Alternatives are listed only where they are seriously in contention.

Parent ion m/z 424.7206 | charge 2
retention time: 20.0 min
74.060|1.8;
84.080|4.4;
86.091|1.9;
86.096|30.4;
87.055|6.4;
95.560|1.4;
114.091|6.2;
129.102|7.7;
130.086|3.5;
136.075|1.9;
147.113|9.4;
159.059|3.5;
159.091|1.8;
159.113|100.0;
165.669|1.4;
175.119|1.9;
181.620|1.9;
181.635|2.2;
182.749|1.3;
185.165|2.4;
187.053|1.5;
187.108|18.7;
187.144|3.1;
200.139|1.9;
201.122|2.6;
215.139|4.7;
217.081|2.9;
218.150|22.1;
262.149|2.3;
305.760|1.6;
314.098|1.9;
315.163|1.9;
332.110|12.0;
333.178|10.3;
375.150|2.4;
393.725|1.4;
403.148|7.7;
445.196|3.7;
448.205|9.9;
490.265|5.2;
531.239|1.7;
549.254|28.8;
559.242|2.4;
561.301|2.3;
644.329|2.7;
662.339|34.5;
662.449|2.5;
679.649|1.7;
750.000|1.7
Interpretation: SVITDDAK
Est. probability: 0.99
Runners-up: none in contention
Calculated monoisotopic mass: 847.4287 Da
Intensity explained: 85%
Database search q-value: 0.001
Peak labels: 147.113 (y1) | 218.150 (y2) | 333.178 (y3) | 448.205 (y4) | 549.254 (y5) | 662.339 (y6) | 187.108 (b2) | 129.102 (y1-H2O) | 130.086 (y1-NH3) | 200.139 (y2-H2O) | 201.122 (y2-NH3) | 315.163 (y3-H2O) | 531.239 (y5-H2O) | 644.329 (y6-H2O) | 159.113 (a2) | 187.144 (internal IT-CO) | 215.139 (internal IT) | 217.081 (internal TD) | 314.098 (internal TDD-H2O) | 332.110 (internal TDD) | 403.148 (internal TDDA) | 445.196 (internal ITDD) | 74.060 (T immonium) | 84.080 (K-NH3 immonium) | 86.096 (L/I immonium)

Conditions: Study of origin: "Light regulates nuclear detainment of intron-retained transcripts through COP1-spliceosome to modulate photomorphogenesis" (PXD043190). The analysed material came from Arabidopsis thaliana. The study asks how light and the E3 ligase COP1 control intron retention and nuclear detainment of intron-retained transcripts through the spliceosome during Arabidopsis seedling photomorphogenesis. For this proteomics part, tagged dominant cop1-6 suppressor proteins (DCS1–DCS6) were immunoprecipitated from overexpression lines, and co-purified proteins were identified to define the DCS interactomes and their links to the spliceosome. The peptides result from digestion with trypsin. Acquired on Orbitrap Fusion with HCD.